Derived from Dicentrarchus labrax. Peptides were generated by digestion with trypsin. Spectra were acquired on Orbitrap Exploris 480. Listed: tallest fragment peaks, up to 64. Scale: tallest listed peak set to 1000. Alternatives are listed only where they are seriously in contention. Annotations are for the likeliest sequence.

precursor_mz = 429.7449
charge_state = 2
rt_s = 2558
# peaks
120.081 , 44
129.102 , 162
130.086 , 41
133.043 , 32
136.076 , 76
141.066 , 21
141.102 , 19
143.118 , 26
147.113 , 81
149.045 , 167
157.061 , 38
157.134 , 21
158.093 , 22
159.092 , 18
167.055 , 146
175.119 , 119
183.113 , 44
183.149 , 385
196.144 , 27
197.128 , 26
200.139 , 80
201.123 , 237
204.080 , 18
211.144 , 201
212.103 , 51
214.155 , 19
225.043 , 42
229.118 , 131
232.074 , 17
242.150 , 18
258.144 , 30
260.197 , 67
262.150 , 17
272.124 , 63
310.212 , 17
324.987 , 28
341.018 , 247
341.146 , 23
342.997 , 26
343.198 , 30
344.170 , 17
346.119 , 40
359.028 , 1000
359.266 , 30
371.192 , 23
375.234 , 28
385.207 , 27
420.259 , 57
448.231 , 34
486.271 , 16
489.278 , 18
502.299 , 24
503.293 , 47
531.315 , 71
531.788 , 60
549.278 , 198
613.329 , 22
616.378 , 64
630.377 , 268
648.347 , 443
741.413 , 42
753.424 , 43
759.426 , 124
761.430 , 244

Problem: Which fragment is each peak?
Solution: 175.12 (y1), 448.23 (y3), 549.28 (y4), 648.35 (y5), 761.43 (y6), 211.14 (b2), 310.21 (b3), 158.09 (y1-NH3), 344.17 (y2-NH3), 183.15 (a2), 159.09 (Imm-W)

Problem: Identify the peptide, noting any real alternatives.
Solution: PLVTSWR (prob. 0.98)

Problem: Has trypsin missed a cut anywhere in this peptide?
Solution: Missed sites: 0.

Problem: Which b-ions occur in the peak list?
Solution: b2 and b3.

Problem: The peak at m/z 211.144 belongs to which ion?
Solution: m/z 211.144 is assigned as b2, that is, the first 2 residues (PL), charge 1+.